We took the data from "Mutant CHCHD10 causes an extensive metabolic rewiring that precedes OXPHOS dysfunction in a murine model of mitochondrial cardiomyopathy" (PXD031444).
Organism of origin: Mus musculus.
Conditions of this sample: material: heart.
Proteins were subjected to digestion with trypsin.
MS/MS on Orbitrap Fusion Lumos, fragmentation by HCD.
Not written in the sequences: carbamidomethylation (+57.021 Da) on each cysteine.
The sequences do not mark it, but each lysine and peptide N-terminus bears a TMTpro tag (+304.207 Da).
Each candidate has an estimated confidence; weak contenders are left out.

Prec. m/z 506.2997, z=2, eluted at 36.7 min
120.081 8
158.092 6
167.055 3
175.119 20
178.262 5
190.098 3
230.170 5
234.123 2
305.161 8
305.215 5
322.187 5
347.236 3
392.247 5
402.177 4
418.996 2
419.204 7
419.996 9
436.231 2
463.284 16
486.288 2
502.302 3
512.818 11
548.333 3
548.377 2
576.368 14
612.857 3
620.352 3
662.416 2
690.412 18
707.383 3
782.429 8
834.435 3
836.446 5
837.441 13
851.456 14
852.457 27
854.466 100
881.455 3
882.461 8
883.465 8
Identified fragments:
y1	175.119
y2	322.187
y4	436.231
y6	620.352
b1	392.247
b2	463.284
b3	576.368
b5	690.412
y1-NH3	158.092
y2-NH3	305.161
y4-NH3	419.204
a3	548.377
a5	662.416
immonium F	120.081
whole tag	305.215
Leading candidate: SAIGGFR 50%; alternatively SAGIGFR 25%
The peaks leave doubt about the order of one residue pair.